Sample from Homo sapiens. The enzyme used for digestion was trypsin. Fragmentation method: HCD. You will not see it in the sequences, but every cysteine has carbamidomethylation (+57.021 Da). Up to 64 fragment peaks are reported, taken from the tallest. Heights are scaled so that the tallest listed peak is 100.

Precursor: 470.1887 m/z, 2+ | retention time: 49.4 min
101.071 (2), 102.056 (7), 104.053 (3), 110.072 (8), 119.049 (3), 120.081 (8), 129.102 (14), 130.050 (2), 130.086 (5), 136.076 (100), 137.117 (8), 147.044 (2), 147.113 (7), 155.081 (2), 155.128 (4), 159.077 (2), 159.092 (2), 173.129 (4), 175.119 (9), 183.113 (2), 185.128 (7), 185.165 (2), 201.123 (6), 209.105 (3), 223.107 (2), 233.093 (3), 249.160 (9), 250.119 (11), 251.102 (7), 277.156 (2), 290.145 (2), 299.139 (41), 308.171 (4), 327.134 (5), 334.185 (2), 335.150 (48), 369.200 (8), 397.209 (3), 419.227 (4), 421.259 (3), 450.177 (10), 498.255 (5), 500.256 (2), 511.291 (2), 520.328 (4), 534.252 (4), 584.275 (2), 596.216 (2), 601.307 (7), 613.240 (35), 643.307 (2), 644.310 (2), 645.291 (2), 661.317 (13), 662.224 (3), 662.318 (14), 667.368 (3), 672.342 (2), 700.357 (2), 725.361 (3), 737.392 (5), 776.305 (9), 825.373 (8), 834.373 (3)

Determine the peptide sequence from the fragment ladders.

From precursor m/z 470.1887 and charge 2+, the neutral mass comes to 938.363 Da.

y-ion ladder, read starting at the C-terminus, from H2O plus a proton (19.018):
y1 175.119: +156.101 = R
y2 335.150: +160.031 = C(+57.02)
y3 450.177: +115.027 = tentatively D
y4 613.240: +163.063 = Y
y5 776.305: +163.065 = Y
Last y ion to MH+: 163.07 = Y

Together the steps give YYY[115.027]CR, with each open stretch written as its mass.

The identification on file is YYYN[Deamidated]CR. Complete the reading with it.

The gap of 115.027 is N[Deamidated], calculated 115.027.
Peptide mass: 938.359 Da (calculated).

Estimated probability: 99%
What each peak is:
136.076  immonium Y
335.150  y(2)
299.139  a(2)
613.240  y(4)
450.177  y(3)
175.119  y(1)
776.305  y(5)
327.134  b(2)
596.216  y(4)-NH3